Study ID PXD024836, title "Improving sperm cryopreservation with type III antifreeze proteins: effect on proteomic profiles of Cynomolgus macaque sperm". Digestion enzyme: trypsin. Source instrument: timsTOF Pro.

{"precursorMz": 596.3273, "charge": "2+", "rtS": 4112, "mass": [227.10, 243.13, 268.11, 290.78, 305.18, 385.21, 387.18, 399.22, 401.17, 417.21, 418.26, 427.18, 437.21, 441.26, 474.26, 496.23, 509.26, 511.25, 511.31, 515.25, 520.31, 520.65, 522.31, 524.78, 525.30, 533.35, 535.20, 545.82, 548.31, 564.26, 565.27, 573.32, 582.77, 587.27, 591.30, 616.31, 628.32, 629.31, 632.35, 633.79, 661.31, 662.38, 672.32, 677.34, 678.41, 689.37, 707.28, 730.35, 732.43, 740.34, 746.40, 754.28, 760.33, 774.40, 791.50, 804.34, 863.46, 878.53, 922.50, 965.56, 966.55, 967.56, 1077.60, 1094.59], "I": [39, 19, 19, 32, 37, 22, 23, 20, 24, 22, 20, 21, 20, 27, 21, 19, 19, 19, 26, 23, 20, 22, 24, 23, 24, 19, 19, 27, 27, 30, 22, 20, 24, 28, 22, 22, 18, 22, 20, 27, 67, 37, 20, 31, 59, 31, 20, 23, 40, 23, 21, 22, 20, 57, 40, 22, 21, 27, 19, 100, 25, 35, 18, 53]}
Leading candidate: PESSLFIIASK
Chance of being right: 0.99
Matched intensity: 33% | Bond coverage: 8 of 10 | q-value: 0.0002 | Measured neutral mass: 1190.640 Da | Cleavage: one end was not made by the enzyme
Peak identities:
b2: 227.10
y3: 305.18
b4: 401.17
y4: 418.26
b5-H2O: 496.23
b6: 661.31
y6: 678.41
a7: 746.40
b7: 774.40
y7: 791.50
y8: 878.53
y9: 965.56
y10-NH3: 1077.60
y10: 1094.59